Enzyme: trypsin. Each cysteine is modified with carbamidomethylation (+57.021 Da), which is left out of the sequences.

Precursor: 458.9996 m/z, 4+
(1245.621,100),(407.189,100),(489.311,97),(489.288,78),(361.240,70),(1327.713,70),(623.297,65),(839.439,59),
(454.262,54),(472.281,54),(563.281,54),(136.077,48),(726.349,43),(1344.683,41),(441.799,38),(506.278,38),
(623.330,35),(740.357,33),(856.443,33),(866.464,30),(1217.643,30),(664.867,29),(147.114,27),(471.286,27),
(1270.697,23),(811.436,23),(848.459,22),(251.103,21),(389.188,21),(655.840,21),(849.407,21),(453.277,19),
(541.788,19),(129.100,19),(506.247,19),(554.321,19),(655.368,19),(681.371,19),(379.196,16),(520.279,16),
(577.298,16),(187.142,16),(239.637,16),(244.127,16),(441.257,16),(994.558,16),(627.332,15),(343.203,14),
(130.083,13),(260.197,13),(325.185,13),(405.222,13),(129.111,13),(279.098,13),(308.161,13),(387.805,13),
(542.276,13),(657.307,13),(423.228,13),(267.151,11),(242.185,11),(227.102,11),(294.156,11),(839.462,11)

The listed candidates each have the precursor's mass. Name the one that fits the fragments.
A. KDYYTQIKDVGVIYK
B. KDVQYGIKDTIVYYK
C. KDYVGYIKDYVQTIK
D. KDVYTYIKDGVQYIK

Answer: C, KDYVGYIKDYVQTIK. Per candidate, the matched b and y ions number 3 for A, 4 for B, 17 for C and 6 for D.

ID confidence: 99%
Peak annotations: 1245.621 b10, 407.189 b3, 489.311 y4, 361.240 y3, 1327.713 y11, 839.439 b7, 472.281 y4-NH3, 563.281 b5, 136.077 Y immonium, 726.349 b6, 1344.683 b11, 866.464 y7, 147.114 y1, 471.286 y4-H2O, 1270.697 y10, 811.436 a7, 848.459 y7-H2O, 251.103 int(DY-CO), 389.188 b3-H2O, 541.788 b9++, 554.321 y9++, 655.368 y11-H2O++, 379.196 a3, 520.279 int(YIKD), 244.127 b2, 994.558 y8, 627.332 y10-NH3++, 260.197 y2, 279.098 int(DY), 242.185 y2-H2O, 227.102 b2-NH3